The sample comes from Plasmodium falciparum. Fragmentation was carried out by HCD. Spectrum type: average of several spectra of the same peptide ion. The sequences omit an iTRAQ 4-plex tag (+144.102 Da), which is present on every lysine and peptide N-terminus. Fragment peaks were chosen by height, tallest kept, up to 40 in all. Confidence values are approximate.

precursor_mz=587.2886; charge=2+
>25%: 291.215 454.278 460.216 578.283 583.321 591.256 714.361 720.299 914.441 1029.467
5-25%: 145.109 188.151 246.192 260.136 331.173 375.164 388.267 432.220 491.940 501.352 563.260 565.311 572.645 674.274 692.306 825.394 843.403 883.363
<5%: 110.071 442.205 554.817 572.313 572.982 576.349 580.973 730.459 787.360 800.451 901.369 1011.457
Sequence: DAEMEYK - 0.99
Mods: only the fixed ones
Chemical formula: C45[13C]6H80N10[15N]2O17S
Share of listed intensity explained: 77%
Bonds covered: 6 of 6
Ion assignments: 454.278 is y2; 460.216 is b3; 714.361 is y4; 291.215 is y1; 720.299 is b5; 583.321 is y3; 914.441 is y6; 591.256 is b4; 578.283 is precursor-18^2; 565.311 is y3-18; 260.136 is b1; 843.403 is y5; 432.220 is a3; 145.109 is tag ion; 331.173 is b2; 563.260 is a4; 883.363 is b6; 692.306 is a5; 825.394 is y5-18; 442.205 is b3-18